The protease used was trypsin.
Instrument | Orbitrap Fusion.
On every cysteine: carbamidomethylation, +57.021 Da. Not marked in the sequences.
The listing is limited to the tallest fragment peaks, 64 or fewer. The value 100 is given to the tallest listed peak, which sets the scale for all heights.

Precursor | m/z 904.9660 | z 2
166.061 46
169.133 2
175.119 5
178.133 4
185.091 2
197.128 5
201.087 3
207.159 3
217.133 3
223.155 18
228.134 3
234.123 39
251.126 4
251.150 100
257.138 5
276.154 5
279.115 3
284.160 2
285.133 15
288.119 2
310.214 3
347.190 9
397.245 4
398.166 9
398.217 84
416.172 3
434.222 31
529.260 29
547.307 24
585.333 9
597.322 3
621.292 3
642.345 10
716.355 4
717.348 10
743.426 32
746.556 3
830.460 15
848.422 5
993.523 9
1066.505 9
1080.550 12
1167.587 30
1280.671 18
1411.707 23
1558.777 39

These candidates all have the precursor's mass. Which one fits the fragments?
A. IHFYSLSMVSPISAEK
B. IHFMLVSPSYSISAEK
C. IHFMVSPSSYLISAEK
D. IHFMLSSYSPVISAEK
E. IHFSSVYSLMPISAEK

Result: D, IHFMLSSYSPVISAEK. Compare the matched b and y ions: 10 for A, 13 for B, 11 for C, 18 for D and 9 for E.

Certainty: high, 99%
Fragment matches:
169.133 int(PV-CO)
185.091 int(SP)
197.128 int(PV)
201.087 int(AE)
223.155 a2
251.150 b2
257.138 int(HF-CO)
276.154 y2
279.115 int(FM)
284.160 int(SPV)
285.133 int(HF)
288.119 int(SAE)
310.214 int(PVI)
347.190 y3
397.245 int(SPVI)
398.217 b3
416.172 int(HFM)
434.222 y4
529.260 b4
547.307 y5
597.322 int(PVISAE)
642.345 b5
743.426 y7
830.460 y8
848.422 y15^2+
993.523 y9
1066.505 b9
1080.550 y10
1167.587 y11
1280.671 y12
1411.707 y13
1558.777 y14